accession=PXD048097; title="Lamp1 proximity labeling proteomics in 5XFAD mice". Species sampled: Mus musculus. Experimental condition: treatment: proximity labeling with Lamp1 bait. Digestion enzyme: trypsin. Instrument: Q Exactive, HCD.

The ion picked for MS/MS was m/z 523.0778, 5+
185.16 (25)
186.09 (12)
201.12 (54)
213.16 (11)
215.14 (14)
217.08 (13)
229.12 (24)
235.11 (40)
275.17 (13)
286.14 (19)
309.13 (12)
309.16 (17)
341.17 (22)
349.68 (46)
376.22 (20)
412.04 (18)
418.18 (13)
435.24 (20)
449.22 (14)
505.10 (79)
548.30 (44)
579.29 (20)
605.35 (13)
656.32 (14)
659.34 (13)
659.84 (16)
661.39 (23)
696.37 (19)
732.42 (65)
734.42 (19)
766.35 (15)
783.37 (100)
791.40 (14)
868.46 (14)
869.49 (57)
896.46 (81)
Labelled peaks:
y2 +QK 275.17
y3 +T 376.22
y5 +TA 548.30
y6 +I 661.39
y7 +A 732.42
y8 +H 869.49
y8++ 435.24
y12++ 659.34
b2 +VI 213.16
b5 +HDN 579.29
b7 +FG 783.37
b8 +I 896.46
b7-NH3 766.35
a2 185.16
a8 868.46
int. TV 201.12
int. IT 215.14
int. VE 229.12
int. VEG 286.14
y12++ isotope 659.84
Peptide call: VIHDNFGIVEGLM[Oxidation]TTVHAITATQK
Estimated confidence: 90%
Modifications: oxidation on M13
Error: +1.9 ppm
Matched intensity: 64%
Backbone bonds with an ion: 11 of 23
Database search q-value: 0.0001
Neutral mass: 2610.353 Da
Order taken from the database: V1-I2, H3-N5, F6-G7, V9-L12, M13-V16, T20-A21, Q23-K24